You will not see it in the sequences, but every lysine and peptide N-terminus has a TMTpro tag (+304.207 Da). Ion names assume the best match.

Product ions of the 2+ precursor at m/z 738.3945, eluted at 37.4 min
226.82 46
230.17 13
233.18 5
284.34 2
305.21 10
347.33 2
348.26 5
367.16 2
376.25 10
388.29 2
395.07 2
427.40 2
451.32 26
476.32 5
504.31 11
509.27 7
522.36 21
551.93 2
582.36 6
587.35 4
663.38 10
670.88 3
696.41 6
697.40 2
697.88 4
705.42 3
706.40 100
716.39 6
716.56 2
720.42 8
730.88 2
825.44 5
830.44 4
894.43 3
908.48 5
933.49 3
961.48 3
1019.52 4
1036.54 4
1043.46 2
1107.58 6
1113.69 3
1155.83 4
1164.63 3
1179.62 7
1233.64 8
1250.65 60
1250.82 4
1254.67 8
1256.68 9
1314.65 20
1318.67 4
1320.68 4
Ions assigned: 451.32 (y1) | 582.36 (y2) | 696.41 (y3) | 825.44 (y4) | 376.25 (b1) | 504.31 (b2) | 894.43 (b5) | 908.48 (y5-CH4SO) | 1036.54 (y6-CH4SO) | 587.35 (b3-CH4SO) | 716.39 (b4-CH4SO) | 830.44 (b5-CH4SO) | 348.26 (a1) | 476.32 (a2) | 706.40 (parent-CH4SO^2) | 305.21 (whole tag)
Best hit: AQM[+15.9949]ENMK
Conf.: 0.99
Other contenders: none
Precursor mass error: -1.7 ppm
Intensity explained: 42%
Bonds covered: 6 of 6
From protein: Uncharacterized protein (Bd1719, Q6MMB7)
Protein positions: 112-118
Observed mass: 1474.774 Da

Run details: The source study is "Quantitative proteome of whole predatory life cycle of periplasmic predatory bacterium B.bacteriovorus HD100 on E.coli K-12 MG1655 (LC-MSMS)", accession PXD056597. This one is from Bdellovibrio bacteriovorus HD100. Sample conditions: strain: HD100 and K-12 MG1655; material: cell pellet; genotype: wild type; medium: Ca/HEPES buffer. The enzyme used for digestion was trypsin. The spectra were recorded on Orbitrap Fusion Lumos.